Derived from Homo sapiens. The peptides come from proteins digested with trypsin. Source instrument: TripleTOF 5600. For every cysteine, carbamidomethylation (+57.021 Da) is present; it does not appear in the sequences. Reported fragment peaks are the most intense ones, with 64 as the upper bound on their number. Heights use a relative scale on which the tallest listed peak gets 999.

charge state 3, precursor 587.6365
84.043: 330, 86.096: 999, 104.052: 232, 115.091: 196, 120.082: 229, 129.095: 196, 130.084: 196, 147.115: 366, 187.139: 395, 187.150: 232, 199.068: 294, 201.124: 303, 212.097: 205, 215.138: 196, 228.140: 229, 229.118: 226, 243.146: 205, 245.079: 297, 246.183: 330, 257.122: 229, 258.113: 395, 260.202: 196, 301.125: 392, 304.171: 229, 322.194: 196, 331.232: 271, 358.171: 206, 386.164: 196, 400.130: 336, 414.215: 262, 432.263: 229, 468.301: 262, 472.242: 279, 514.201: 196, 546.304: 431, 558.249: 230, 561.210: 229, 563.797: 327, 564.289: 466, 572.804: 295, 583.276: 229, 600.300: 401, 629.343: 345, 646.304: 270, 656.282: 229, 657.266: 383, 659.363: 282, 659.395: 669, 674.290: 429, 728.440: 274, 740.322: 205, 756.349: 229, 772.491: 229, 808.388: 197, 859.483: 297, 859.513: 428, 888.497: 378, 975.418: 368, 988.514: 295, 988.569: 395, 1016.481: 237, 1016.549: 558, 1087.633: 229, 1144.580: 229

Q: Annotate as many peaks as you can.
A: 147.115 [y1]; 246.183 [y2]; 432.263 [y3]; 546.304 [y4]; 659.395 [y5]; 772.491 [y6]; 859.513 [y7]; 988.569 [y8]; 1087.633 [y9]; 561.210 [b6]; 674.290 [b7]; 130.084 [y1-17]; 656.282 [b7-18]; 657.266 [b7-17]; 756.349 [b8-17]; 646.304 [a7]; 414.215 [int LNW]; 86.096 [imm. L/I]

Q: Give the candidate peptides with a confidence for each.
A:
1) AASNCGIVESILNWVK, 99%

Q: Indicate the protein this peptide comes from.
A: DNA topoisomerase 2-beta (TOP2B, Q02880), residues 422 to 437.